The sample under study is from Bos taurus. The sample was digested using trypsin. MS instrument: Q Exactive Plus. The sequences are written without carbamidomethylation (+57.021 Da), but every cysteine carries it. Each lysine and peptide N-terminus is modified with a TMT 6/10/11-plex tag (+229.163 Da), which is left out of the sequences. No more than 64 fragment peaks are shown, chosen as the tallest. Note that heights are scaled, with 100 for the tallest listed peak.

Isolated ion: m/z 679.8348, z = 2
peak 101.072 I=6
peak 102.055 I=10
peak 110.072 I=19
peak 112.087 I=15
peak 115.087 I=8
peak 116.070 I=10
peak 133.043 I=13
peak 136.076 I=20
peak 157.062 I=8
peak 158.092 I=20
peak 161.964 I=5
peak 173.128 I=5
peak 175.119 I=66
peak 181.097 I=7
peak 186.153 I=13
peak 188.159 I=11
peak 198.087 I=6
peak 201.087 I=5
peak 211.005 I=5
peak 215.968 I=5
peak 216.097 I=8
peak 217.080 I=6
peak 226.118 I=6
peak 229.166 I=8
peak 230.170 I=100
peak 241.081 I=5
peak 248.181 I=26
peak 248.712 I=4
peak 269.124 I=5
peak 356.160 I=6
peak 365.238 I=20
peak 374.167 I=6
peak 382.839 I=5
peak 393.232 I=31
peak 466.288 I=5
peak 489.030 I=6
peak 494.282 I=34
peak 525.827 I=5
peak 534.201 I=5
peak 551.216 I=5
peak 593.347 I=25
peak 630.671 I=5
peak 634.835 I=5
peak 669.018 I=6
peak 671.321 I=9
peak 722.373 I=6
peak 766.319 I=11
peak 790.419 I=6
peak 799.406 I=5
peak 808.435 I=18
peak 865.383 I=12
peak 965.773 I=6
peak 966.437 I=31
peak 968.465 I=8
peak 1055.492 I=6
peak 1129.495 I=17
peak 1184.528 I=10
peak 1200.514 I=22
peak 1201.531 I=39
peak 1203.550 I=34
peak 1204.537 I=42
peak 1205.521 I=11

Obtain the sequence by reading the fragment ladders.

Since the precursor at m/z 679.8348 has charge 2+, its neutral mass is 1357.655 Da.

y series, read from the C-terminus, beginning at water plus a proton (19.018):
y1 175.119: +156.101 = R
y ion 551.216: +376.097 = a stretch of undetermined residues
y ion 766.319: +215.103 = a mass that would fit N + T, or Q + S
y ion 865.383: +99.064 = V
y ion 966.437: +101.054 = T
Step from the final y ion to the whole peptide (MH+): 392.23 = Y with the terminal +229.16

Start at 1.007 (a proton) and follow the b series from the N-terminus:
b1 393.232: +392.225 = Y with the terminal +229.16
b2 494.282: +101.050 = T
b3 593.347: +99.065 = V
b5 808.435: +215.088 = a mass that would fit N + T, or Q + S
b6 968.465: +160.030 = C(+57.02)
b7 1055.492: +87.027 = S
b8 1184.528: +129.036 = possibly E
Subtract the last b ion from the whole peptide (MH+, less water): 156.12 = R

These steps get as far as YTV[215.088]CS[129.036]R, leaving the gaps open.

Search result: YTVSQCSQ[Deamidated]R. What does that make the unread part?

215.088: SQ, 215.091 by calculation
129.036: Q[Deamidated], 129.043 by calculation
Total: 1357.650 Da calculated, 1357.655 Da from the precursor.

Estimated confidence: 98%
Ion assignments:
imm(Q)	101.07
imm(R-NH3)	112.09
imm(C(cam))	133.04
imm(Y)	136.08
y1-NH3	158.09
y1	175.12
intact tag	230.17
a1	365.24
y3-NH3	374.17
b1	393.23
a2	466.29
b2	494.28
y4-NH3	534.20
y4	551.22
b3	593.35
parent-NH3^2+	671.32
y6	766.32
b5-H2O	790.42
b5	808.44
y7	865.38
y8	966.44
b6	968.47
b7	1055.49
b8	1184.53